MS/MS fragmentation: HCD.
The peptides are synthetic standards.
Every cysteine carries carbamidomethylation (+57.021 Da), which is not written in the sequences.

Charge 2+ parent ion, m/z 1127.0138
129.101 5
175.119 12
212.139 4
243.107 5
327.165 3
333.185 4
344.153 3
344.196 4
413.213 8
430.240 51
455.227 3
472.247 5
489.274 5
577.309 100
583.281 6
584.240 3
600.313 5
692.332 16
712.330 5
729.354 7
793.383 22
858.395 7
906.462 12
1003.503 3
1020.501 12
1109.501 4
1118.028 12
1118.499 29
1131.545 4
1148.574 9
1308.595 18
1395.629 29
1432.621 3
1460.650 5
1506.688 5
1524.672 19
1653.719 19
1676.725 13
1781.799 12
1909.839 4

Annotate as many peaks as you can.
175.119 y1, 212.139 b2-18, 243.107 internal NQ, 327.165 b3-17, 333.185 y3, 344.196 b3, 413.213 y4-17, 430.240 y4, 455.227 b4-17, 472.247 b4, 577.309 y5, 583.281 b5-17, 600.313 b5, 692.332 y6, 712.330 b6-17, 729.354 b6, 793.383 y7, 858.395 b7, 906.462 y8, 1003.503 y9-17, 1020.501 y9, 1118.028 parent-18(2+), 1118.499 parent-17(2+), 1131.545 y10-17, 1148.574 y10, 1308.595 y11, 1395.629 y12, 1460.650 b12, 1506.688 y13-18, 1524.672 y13, 1653.719 y14, 1676.725 b14, 1781.799 y15, 1909.839 y16

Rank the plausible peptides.
1. KTNQQEESCQNLTDFPSAR (confidence 99%)

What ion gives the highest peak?
m/z 577.309 = y5; the last 5 residues (FPSAR), charge 1+.

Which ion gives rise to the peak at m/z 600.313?
The signal at m/z 600.313 is annotated b5: the first 5 residues (KTNQQ), charge 1+.